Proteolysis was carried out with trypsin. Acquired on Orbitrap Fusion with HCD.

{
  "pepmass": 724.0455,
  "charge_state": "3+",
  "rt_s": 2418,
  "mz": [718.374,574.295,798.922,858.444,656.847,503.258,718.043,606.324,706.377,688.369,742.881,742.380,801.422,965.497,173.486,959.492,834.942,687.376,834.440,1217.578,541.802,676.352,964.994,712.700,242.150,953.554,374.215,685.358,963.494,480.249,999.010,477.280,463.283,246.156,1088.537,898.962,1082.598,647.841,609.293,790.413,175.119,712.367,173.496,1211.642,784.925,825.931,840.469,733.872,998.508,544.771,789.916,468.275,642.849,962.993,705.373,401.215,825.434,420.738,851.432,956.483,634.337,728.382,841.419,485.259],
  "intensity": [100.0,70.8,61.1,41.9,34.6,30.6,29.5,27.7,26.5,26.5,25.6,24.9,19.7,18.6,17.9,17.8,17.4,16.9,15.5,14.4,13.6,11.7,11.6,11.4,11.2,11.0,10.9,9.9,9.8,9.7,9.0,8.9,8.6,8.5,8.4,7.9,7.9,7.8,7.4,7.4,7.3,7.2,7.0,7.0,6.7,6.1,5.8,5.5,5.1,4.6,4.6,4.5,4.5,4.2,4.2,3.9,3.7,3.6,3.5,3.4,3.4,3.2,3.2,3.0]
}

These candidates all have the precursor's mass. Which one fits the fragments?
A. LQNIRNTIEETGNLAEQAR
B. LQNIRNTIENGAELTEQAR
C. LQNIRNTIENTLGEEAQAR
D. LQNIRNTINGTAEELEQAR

A (LQNIRNTIEETGNLAEQAR). Matched b and y fragment ions: 34 for A, 21 for B, 21 for C and 17 for D.

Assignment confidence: almost certain
Peaks accounted for:
- 175.119: y1
- 246.156: y2
- 374.215: y3
- 503.258: y4
- 574.295: y5
- 687.376: y6
- 801.422: y7
- 401.215: y7^2
- 858.444: y8
- 959.492: y9
- 480.249: y9^2
- 1088.537: y10
- 544.771: y10^2
- 1217.578: y11
- 609.293: y11^2
- 851.432: y15^2
- 964.994: y17^2
- 242.150: b2
- 840.469: b7
- 420.738: b7^2
- 953.554: b8
- 477.280: b8^2
- 1082.598: b9
- 541.802: b9^2
- 1211.642: b10
- 606.324: b10^2
- 656.847: b11^2
- 685.358: b12^2
- 742.380: b13^2
- 798.922: b14^2
- 834.440: b15^2
- 898.962: b16^2
- 962.993: b17^2
- 998.508: b18^2
- 841.419: y8-NH3
- 956.483: y17-NH3^2
- 468.275: b8-H2O^2
- 647.841: b11-H2O^2
- 676.352: b12-H2O^2
- 733.872: b13-NH3^2
- 789.916: b14-H2O^2
- 790.413: b14-NH3^2
- 825.434: b15-H2O^2
- 825.931: b15-NH3^2
- 718.043: precursor-H2O^3
- 718.374: precursor-NH3^3
- 742.881: b13^2 iso1
- 834.942: b15^2 iso1
- 965.497: y17^2 iso1
- 999.010: b18^2 iso1